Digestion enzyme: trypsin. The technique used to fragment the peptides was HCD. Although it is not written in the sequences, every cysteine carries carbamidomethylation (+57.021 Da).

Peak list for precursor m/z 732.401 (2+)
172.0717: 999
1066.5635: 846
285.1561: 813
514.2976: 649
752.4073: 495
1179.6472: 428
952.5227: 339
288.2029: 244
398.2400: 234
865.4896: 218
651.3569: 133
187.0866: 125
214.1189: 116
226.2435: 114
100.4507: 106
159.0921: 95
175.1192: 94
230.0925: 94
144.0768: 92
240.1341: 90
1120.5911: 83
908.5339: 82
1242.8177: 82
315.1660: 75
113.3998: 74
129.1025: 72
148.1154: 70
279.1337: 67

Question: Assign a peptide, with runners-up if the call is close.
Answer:
* [Carbamyl]-QLLNSITHPEIR (probable, 90%)

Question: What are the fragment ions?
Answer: 172.0717: b1; 1066.5635: y9; 285.1561: b2; 514.2976: y4; 752.4073: y6; 1179.6472: y10; 952.5227: y8; 288.2029: y2; 398.2400: b3; 865.4896: y7; 651.3569: y5; 175.1192: y1; 144.0768: a1; 315.1660: internal LNS